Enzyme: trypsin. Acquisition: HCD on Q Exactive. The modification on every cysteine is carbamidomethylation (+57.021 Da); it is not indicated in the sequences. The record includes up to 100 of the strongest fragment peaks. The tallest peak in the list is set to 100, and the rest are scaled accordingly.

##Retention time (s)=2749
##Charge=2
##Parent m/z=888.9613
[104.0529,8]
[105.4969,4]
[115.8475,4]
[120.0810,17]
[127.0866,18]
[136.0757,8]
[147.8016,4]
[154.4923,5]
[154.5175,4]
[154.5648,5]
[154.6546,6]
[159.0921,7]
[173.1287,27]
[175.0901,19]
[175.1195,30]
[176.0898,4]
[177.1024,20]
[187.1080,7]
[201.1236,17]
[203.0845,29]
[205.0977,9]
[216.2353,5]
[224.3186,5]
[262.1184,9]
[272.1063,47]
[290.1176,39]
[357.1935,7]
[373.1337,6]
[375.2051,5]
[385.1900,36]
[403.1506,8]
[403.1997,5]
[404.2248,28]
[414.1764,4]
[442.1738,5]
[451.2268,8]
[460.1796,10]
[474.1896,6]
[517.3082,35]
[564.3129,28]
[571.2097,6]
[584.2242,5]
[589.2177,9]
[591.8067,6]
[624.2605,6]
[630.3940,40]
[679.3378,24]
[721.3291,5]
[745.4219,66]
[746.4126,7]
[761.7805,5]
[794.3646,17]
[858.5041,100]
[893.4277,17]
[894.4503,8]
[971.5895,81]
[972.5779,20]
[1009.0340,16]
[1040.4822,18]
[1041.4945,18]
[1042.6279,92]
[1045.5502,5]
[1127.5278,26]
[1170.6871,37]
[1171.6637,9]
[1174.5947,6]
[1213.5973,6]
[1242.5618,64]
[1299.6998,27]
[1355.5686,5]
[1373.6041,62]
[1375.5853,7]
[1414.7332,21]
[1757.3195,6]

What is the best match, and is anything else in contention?
GFGTDEQAIIDILTQR (99%)

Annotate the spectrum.
imm. F at 120.0810, y1+ at 175.1195, a2+ at 177.1024, b2+ at 205.0977, b3+ at 262.1184, int(DEQ) at 373.1337, y3+ at 404.2248, b5-H2O+ at 460.1796, y4+ at 517.3082, y5+ at 630.3940, y6+ at 745.4219, y7+ at 858.5041, y8+ at 971.5895, y9+ at 1042.6279, y10+ at 1170.6871
Probably co-isolated: AMSIMNSFVNDIFER, 2+, precursor 887.42. Ions: b2+ at 203.0845, b3+ at 290.1176, b4+ at 403.1997, y3+ at 451.2268, y4+ at 564.3129, y5+ at 679.3378